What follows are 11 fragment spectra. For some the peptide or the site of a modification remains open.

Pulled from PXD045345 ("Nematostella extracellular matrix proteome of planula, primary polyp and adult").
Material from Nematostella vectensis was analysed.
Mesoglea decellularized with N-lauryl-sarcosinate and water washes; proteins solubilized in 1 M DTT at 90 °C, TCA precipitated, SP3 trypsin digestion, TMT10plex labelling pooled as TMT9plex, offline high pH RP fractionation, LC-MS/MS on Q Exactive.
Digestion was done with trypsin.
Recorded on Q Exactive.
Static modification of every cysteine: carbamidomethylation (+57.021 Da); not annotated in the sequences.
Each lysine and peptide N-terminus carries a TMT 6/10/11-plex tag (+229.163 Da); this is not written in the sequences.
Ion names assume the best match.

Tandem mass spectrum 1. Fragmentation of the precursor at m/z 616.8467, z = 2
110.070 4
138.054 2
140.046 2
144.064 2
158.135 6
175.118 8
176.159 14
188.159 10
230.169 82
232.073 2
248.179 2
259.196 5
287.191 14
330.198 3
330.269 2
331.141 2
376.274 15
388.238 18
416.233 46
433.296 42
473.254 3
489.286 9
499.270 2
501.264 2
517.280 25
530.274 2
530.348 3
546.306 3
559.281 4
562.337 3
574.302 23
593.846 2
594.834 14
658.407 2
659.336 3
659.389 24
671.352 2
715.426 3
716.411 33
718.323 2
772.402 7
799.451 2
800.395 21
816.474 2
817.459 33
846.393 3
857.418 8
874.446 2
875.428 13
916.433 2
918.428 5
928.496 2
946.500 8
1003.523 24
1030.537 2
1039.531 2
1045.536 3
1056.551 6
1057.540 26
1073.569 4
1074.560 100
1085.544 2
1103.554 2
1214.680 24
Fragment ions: none made
Best match: unidentified

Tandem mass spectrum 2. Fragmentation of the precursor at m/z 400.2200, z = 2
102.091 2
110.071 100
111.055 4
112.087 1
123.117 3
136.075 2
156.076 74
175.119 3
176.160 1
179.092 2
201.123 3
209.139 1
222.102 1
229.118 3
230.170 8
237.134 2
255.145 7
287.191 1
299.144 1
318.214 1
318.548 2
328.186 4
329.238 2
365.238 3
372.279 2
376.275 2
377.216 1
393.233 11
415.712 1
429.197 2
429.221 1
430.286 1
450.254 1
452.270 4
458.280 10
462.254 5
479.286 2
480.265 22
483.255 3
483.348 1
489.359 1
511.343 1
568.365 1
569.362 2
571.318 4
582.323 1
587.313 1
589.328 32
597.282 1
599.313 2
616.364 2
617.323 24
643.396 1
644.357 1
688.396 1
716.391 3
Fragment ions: none made
Best match: no reliable match

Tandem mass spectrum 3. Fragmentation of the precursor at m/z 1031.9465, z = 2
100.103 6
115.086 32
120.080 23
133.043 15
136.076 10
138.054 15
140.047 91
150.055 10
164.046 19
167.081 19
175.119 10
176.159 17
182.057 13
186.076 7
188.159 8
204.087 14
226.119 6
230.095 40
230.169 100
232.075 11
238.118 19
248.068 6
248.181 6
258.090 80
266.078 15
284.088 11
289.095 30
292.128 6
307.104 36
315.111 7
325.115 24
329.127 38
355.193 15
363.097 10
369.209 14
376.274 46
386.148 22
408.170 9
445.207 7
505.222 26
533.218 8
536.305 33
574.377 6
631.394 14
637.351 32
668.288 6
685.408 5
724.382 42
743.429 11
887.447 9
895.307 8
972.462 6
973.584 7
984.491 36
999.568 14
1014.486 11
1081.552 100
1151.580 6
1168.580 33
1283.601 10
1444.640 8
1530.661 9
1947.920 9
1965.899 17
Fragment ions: none made
Best match: none found

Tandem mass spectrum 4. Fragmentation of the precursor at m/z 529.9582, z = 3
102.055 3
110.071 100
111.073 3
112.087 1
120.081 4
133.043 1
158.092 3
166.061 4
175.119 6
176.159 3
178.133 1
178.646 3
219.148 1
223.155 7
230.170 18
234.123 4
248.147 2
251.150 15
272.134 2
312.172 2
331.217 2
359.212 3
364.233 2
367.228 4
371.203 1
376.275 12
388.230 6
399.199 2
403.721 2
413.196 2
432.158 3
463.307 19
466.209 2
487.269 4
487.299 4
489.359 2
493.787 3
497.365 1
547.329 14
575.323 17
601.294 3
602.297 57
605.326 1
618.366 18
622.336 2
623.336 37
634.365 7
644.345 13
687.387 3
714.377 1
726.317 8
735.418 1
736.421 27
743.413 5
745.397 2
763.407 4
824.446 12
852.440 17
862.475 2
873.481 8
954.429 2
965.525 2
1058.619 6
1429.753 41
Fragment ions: imm(H) (110.07); b3+ (602.30); y3+ (623.34); y4+ (736.42); y2+ (463.31); intact tag (230.17); b5+ (852.44); int. LH (251.15); y1+ (376.28); a5+ (824.45); y5+ (873.48); y2-H2O++ (223.16); b2+ (487.27); b1+ (359.21); y6++ (493.79); imm(E) (102.06); imm(H) isotope (111.07); int. LHL (364.23); b6+ (965.53); y3++ (312.17); a1+ (331.22); imm(C(cam)) (133.04); y3-H2O+ (605.33)
Best match: EQDLHLCSK, 99%
Precursor error: +2.2 ppm
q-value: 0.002

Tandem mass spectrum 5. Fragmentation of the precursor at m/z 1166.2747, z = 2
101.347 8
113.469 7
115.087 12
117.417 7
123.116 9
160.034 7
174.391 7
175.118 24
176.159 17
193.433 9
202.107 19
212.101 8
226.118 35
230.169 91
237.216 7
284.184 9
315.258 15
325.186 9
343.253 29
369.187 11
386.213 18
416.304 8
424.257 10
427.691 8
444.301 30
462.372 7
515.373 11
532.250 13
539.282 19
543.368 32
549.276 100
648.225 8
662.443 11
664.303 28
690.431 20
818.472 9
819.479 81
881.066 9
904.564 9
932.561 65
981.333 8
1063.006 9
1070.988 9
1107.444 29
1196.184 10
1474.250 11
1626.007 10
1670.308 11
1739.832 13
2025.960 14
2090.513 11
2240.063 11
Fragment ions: none made
Best match: no reliable match

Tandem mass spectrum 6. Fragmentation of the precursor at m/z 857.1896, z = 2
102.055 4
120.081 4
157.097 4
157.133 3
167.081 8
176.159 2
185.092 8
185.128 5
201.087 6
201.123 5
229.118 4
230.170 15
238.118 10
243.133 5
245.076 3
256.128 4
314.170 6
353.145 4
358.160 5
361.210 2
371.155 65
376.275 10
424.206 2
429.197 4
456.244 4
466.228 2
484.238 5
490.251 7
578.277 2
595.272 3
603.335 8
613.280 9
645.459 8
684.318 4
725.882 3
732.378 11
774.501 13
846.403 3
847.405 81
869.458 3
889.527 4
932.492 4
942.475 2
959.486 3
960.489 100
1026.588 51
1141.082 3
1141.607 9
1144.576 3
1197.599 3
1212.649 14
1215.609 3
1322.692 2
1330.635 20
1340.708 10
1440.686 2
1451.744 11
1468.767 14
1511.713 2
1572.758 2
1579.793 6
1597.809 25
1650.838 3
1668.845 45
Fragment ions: none made
Best match: no reliable match

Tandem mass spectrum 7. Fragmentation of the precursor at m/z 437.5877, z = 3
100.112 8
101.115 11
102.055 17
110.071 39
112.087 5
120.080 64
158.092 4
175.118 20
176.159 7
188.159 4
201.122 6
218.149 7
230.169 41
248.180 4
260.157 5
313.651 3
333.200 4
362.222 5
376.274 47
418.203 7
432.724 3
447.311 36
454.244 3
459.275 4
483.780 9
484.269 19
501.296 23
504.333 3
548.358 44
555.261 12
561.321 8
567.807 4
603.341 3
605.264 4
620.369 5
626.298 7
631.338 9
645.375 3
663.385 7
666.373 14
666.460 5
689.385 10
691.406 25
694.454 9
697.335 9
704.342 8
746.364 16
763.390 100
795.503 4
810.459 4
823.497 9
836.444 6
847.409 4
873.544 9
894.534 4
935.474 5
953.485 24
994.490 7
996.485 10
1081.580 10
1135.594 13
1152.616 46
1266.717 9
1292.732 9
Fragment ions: b4+ (763.39); imm(F) (120.08); y1+ (376.27); y3+ (548.36); intact tag (230.17); y2+ (447.31); b2+ (501.30); b2-NH3+ (484.27); b4-NH3+ (746.36); b3-NH3+ (631.34); y6++ (483.78); y4+ (663.39); imm(R-NH3) (112.09); a3+ (620.37); b6+ (935.47); y5+ (810.46); b5-NH3+ (847.41); y4-H2O+ (645.38); b5++ (432.72)
Best match: DRFDTAK, 98%
Precursor error: +1.3 ppm
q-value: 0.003

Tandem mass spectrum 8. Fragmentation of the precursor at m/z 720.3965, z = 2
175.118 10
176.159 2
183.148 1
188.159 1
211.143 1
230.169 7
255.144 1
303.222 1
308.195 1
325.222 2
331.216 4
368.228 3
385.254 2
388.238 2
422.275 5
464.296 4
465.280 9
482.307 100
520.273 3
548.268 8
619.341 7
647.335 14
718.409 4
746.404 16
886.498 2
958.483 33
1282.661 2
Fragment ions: y4+ (482.31); b7+ (958.48); b5+ (746.40); b4+ (647.34); y1+ (175.12); y4-NH3+ (465.28); b3+ (548.27); intact tag (230.17); a4+ (619.34); a5+ (718.41); b1+ (331.22); y4-H2O+ (464.30); y3-NH3+ (368.23); a3+ (520.27); b2+ (388.24); y3+ (385.25); int. PPI (308.20); int. PI (211.14); a1+ (303.22); int. PI-CO (183.15)
Best match: TGCVVPDPPIR, 99%
Precursor error: -1.4 ppm
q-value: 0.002

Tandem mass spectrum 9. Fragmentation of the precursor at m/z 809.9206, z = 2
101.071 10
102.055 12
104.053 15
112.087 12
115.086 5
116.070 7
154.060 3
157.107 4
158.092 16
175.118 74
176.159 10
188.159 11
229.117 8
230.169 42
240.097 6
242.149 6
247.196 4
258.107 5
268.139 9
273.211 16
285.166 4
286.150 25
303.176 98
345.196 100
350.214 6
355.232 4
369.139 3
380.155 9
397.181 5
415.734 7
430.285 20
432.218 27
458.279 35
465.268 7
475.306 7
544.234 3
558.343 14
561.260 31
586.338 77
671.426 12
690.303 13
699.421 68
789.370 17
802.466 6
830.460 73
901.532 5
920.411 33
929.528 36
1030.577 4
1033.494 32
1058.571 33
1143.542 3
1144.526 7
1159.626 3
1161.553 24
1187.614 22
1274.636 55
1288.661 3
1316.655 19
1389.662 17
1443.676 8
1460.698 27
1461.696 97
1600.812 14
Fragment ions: y2+ (303.18); y1+ (175.12); intact tag (230.17); b6+ (929.53); b7+ (1058.57); y4+ (561.26); y3+ (432.22); y2-NH3+ (286.15); b8+ (1187.61); b9+ (1316.66); y1-NH3+ (158.09); imm(M) (104.05); y5+ (690.30); imm(R-NH3) (112.09); imm(E) (102.06); imm(Q) (101.07); b6++ (465.27); y2-H2O+ (285.17); y1-H2O+ (157.11); a7+ (1030.58); y4-NH3+ (544.23); a9+ (1288.66); a8+ (1159.63)
Best match: MAILRDEEEQR, 45% or anything else, 55%

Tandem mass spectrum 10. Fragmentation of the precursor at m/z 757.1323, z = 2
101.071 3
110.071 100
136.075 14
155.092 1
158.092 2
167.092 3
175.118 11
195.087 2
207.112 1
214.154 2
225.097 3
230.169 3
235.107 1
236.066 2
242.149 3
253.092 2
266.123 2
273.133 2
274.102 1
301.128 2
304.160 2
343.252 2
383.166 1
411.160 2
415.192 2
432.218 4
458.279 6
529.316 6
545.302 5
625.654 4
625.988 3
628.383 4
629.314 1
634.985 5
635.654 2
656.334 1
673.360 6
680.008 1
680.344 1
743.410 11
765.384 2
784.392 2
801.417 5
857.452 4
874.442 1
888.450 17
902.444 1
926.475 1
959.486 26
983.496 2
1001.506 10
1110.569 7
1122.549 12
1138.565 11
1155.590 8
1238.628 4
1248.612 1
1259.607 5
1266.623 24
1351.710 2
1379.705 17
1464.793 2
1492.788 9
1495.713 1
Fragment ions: none made
Best match: not identified

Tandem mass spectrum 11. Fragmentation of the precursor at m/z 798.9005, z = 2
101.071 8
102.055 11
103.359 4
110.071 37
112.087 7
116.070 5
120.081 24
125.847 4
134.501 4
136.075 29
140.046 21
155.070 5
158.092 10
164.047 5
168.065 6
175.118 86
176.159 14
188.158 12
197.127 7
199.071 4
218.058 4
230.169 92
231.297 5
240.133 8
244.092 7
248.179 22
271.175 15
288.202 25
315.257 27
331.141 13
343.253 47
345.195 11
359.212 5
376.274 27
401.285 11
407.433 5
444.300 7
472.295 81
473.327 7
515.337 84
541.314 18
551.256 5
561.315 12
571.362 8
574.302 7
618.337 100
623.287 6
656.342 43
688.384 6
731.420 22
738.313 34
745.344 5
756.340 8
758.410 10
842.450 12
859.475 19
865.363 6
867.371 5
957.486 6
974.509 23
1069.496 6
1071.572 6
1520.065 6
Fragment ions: none made
Best match: not identified